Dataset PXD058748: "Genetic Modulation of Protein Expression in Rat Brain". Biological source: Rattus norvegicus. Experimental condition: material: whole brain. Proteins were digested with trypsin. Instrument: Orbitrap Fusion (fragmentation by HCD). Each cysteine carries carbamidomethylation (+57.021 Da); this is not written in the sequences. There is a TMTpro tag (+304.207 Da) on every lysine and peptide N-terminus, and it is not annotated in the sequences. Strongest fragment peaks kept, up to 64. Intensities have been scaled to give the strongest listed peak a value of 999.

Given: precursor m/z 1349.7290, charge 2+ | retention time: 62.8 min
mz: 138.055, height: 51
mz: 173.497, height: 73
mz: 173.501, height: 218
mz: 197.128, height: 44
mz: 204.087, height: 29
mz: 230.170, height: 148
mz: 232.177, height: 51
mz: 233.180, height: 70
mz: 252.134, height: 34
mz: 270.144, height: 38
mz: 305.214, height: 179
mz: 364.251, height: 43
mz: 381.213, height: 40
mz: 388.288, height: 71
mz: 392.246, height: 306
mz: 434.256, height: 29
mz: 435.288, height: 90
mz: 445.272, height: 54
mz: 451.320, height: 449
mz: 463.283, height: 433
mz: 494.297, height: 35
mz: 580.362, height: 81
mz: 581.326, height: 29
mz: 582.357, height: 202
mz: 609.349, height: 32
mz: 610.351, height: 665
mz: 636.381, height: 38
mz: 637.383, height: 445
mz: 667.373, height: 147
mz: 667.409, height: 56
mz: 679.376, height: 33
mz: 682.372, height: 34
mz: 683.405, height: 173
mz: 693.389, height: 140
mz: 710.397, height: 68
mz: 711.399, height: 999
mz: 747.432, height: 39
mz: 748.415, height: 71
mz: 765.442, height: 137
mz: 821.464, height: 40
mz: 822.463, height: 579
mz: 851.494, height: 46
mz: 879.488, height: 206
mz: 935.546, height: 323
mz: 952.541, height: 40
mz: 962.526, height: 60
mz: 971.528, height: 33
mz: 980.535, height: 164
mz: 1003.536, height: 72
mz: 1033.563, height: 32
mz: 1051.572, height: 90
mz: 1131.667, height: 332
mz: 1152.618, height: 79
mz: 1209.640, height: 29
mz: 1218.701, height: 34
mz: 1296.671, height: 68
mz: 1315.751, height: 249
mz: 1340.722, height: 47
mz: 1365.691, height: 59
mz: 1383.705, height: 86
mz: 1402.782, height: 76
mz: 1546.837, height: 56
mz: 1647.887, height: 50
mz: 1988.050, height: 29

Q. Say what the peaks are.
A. 197.128 [internal PV] | 252.134 [internal TPA-18] | 270.144 [internal TPA] | 305.214 [whole tag] | 364.251 [a(1)] | 381.213 [internal PSPV] | 392.246 [b(1)] | 435.288 [a(2)] | 445.272 [b(2)-18] | 451.320 [y(1)] | 463.283 [b(2)] | 494.297 [internal PSPVL] | 580.362 [y(2)] | 582.357 [a(3)] | 610.351 [b(3)] | 637.383 [y(3)] | 683.405 [a(4)] | 693.389 [b(4)-18] | 711.399 [b(4)] | 747.432 [y(4)-18] | 748.415 [y(4)-17] | 765.442 [y(4)] | 822.463 [y(5)] | 851.494 [a(6)] | 879.488 [b(6)] | 935.546 [y(6)] | 952.541 [a(7)] | 962.526 [b(7)-18] | 980.535 [b(7)] | 1033.563 [b(8)-18] | 1051.572 [b(8)] | 1131.667 [y(8)] | 1152.618 [b(9)] | 1209.640 [b(10)] | 1218.701 [y(9)] | 1296.671 [b(11)] | 1315.751 [y(10)] | 1340.722 [precursor-18(2+)] | 1365.691 [b(12)-18] | 1383.705 [b(12)] | 1402.782 [y(11)] | 1546.837 [y(13)] | 1647.887 [y(14)] | 1988.050 [y(18)]

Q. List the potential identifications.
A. SAFTPATATGSSPSPVLGQGEK
Reliability: 99%
Close rivals: none

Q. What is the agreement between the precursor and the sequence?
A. Theoretical m/z 1349.7308; mass error -1.3 ppm.

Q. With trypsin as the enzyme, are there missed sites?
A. Missed sites: 0.

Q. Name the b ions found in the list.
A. b1, b2, b3, b4, b6, b7, b8, b9, b10, b11 and b12.

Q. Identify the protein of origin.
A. Intersectin-1 (Itsn1, Q9WVE9), residues 883 to 904.